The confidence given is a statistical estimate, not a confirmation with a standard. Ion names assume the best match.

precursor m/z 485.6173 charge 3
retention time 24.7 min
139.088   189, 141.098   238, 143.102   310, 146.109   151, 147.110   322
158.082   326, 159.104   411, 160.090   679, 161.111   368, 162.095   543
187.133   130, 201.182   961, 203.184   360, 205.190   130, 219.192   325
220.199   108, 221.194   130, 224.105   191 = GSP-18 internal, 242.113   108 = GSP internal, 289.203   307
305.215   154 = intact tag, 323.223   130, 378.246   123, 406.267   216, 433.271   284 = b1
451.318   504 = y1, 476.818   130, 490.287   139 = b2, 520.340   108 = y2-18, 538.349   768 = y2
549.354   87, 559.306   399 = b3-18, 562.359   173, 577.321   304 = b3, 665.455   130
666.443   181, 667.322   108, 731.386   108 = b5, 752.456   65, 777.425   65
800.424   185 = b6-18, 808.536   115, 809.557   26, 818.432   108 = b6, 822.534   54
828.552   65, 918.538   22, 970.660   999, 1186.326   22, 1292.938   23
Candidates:
1. [+304.2054]-QGSPGSVSK[+304.2054] [99%]
PTMs: an iTRAQ 8-plex tag on the N-terminus and an iTRAQ 8-plex tag on K9; Elemental formula: C48[13C]14H107N17[15N]2O20; Calculated monoisotopic mass: 1453.8350 Da; Intensity explained: 28%; Cleavages seen: 7 of 8; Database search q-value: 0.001; Taxon: Homo sapiens; Precursor neutral mass: 1453.830 Da; Order not shown by the fragments: P4-G5

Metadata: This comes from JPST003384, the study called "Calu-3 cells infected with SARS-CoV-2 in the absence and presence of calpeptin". The biological source of the sample is Homo sapiens. Proteins were subjected to digestion with trypsin. Data were collected on TripleTOF 5600.